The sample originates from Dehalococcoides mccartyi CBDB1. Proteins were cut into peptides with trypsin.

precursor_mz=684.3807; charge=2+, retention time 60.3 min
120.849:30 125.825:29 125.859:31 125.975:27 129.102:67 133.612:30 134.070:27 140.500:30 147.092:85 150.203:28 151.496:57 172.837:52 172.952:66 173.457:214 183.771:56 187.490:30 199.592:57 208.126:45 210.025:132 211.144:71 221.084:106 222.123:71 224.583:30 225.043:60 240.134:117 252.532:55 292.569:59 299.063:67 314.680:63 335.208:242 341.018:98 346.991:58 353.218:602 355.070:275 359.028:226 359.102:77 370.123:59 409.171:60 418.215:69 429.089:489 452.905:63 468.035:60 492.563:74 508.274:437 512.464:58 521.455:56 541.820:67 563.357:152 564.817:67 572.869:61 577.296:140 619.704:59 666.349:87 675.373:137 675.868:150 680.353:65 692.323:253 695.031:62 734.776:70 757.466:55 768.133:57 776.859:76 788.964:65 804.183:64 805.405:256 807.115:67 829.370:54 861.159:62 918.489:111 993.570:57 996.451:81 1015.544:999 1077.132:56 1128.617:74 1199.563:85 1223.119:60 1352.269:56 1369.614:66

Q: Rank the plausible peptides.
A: (pyro)-QKLPLLDNSQTK, probability 99%

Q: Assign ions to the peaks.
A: 577.296 (y5), 692.323 (y6), 805.405 (y7), 918.489 (y8), 1015.544 (y9), 508.274 (y9 2+), 1128.617 (y10), 564.817 (y10 2+), 240.134 (b2), 353.218 (b3), 563.357 (b5), 129.102 (y1-H2O), 222.123 (b2-H2O), 335.208 (b3-H2O), 675.373 (parent-H2O 2+), 675.868 (parent-NH3 2+), 211.144 (int(LP))

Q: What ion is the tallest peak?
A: m/z 1015.544 is y9: the last 9 residues (PLLDNSQTK), charge 1+.

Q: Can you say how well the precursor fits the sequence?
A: Calculated m/z 684.3801 implies an error of +0.9 ppm.

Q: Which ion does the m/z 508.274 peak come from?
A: It is y9 2+ at m/z 508.274: the last 9 residues (PLLDNSQTK), charge 2+.